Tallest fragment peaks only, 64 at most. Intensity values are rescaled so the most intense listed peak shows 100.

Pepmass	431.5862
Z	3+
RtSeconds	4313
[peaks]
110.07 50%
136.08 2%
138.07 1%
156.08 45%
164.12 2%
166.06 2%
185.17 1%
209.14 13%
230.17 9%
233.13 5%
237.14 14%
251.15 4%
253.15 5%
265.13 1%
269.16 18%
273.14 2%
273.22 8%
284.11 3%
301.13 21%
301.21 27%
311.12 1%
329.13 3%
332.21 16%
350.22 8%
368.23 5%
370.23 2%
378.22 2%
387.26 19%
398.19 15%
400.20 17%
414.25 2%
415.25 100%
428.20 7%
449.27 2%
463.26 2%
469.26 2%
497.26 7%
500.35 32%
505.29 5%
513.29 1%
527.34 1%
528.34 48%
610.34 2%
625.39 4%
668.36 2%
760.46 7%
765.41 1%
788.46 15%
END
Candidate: (+229.16)-ANLPYHVIH (secure)
PTMs: a TMT 6/10/11-plex tag on the N-terminus
Molecular formula: C58[13C]4H94N15[15N]O14
Precursor error: +9.9 ppm
Matched intensity: 90%
Bonds covered: 8 of 8
Neutral mass: 1291.737 Da
Specificity: one end was not made by the enzyme
Order not fixed by the main ion series: none
Fragment matches:
- y1 +H, 156.08
- y2 +I, 269.16
- y3 +V, 368.23
- y4 +H, 505.29
- y4++, 253.15
- y5 +Y, 668.36
- y6 +P, 765.41
- b1 +(+229.16)-A, 301.21
- b2 +N, 415.25
- b3 +L, 528.34
- b4 +P, 625.39
- b5 +Y, 788.46
- b6++ +H, 463.26
- y1-H2O, 138.07
- y2-H2O, 251.15
- y3-H2O, 350.22
- a1, 273.22
- a2, 387.26
- a3, 500.35
- a5, 760.46
- int HV-CO, 209.14
- int HV, 237.14
- int YH-CO, 273.14
- int YH, 301.13
- int PYH, 398.19
- int YHV, 400.20
- int PYHV, 497.26
- int YHVI, 513.29
- int PYHVI, 610.34
- immonium H, 110.07
- immonium Y, 136.08
- whole tag, 230.17

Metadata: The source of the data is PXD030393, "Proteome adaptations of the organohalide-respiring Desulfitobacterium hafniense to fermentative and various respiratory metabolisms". Biological source: Desulfitobacterium hafniense DCB-2. The sample: strain: DCB-2; material: cells; extract: OFF-Gel peptide fraction; fraction: 10. Enzyme used for proteolysis: trypsin. The peptide ions were fragmented by HCD; the mass spectrometer was Orbitrap Fusion Lumos.